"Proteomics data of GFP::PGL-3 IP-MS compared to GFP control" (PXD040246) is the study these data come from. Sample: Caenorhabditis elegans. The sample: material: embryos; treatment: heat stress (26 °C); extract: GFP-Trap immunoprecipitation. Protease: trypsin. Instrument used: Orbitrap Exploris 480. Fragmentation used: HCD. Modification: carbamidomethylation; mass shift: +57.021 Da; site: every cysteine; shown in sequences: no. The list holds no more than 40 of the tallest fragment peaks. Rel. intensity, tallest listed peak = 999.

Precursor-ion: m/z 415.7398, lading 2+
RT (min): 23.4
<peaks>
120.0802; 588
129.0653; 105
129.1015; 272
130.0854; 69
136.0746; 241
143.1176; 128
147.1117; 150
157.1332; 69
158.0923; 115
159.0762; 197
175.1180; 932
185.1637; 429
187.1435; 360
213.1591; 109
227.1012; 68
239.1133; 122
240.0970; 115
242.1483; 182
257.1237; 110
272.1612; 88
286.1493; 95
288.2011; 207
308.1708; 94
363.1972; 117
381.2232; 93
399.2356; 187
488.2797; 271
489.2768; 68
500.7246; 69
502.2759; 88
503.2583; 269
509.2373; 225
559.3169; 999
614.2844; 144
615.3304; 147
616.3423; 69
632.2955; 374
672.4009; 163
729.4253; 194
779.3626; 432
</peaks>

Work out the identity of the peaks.
559.3169 (y5), 175.1180 (y1), 488.2797 (y4), 288.2011 (y2), 159.0762 (b2), 729.4253 (y7), 399.2356 (y3-18), 242.1483 (internal-GIA), 672.4009 (y6), 158.0923 (y1-17), 272.1612 (b3)

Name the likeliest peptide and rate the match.
1) TGIAAEIR	0.99

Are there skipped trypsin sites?
Missed sites: 0.